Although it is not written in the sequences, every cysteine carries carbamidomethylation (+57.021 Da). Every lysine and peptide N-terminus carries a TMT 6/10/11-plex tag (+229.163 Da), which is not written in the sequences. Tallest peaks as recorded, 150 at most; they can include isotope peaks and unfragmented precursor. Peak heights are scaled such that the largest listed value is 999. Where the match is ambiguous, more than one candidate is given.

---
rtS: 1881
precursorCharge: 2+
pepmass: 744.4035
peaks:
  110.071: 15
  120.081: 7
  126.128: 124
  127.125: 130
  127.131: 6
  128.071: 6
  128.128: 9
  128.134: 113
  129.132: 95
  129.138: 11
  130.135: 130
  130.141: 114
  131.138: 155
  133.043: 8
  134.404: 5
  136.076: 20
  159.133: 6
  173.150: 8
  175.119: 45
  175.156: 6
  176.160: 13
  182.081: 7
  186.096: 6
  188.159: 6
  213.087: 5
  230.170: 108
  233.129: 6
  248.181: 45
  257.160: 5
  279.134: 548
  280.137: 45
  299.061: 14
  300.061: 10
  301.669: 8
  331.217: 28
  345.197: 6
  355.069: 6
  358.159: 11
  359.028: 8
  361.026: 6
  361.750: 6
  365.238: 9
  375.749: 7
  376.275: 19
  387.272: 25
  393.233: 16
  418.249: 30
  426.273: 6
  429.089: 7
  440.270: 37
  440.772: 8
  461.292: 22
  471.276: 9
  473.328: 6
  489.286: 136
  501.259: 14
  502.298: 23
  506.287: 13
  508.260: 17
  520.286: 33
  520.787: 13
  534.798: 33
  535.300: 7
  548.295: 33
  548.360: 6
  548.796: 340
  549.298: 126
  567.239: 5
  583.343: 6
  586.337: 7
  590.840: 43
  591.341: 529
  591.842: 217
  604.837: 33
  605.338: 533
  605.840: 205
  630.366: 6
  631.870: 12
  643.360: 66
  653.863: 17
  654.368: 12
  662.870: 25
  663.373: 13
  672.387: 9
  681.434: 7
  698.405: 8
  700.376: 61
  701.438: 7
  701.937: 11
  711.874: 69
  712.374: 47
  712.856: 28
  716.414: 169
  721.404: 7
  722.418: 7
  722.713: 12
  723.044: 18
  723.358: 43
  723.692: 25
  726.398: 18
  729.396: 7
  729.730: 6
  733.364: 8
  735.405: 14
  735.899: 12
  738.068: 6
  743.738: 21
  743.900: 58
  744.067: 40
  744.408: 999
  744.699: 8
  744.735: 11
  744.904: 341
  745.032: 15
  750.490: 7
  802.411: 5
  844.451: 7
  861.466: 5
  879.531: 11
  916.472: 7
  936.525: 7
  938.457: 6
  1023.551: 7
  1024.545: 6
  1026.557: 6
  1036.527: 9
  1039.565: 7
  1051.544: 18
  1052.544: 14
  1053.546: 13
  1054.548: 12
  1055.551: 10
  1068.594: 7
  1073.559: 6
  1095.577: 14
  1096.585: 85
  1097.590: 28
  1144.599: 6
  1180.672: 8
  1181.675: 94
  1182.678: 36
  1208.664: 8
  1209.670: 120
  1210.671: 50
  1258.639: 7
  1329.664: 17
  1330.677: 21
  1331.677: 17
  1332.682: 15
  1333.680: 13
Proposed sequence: YKECGIPY
Match confidence: 99%
Matched intensity: 46% | Backbone bonds with an ion: 7 of 7 | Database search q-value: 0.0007 | From protein: Carbohydrate kinase family protein (DQK91_09390, A0A6P1ZHZ5) | Cleavage: one end was not made by the enzyme | Stretches of unproven order: none
Annotated peaks: 279.134 (y2), 605.338 (b6^2+), 548.796 (b5^2+), 605.840 (b6^2+ isotope), 131.138 (reporter), 127.125 (reporter), 130.135 (reporter), 549.298 (b5^2+ isotope), 126.128 (reporter), 1209.670 (b6), 130.141 (reporter), 128.134 (reporter), 230.170 (whole tag), 129.132 (reporter), 1181.675 (a6), 1096.585 (b5), 1210.671 (b6 isotope), 280.137 (y2 isotope), 1182.678 (a6 isotope), 520.286 (b4^2+), 1097.590 (b5 isotope), 136.076 (immonium Y), 653.863 (b7^2+), 393.233 (b1), 1095.577 (y7), 520.787 (b4^2+ isotope), 654.368 (b7^2+ isotope), 879.531 (b3), 129.138 (reporter), 365.238 (a1), 128.128 (reporter), 133.043 (immonium C(cam)), 1068.594 (a5), 1039.565 (b4), 750.490 (b2), 182.081 (y1), 127.131 (reporter)

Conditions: Derived from Oceanidesulfovibrio marinus. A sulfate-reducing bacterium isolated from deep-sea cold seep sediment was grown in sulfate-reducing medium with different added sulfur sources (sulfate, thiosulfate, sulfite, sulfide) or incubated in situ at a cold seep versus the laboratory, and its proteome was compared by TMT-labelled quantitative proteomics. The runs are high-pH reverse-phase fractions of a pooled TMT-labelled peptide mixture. Experimental condition: run type: fraction series; strain: CS1; material: cells. Digestion of the proteins employed trypsin. Acquisition details: instrument Q Exactive Plus, fragmentation HCD.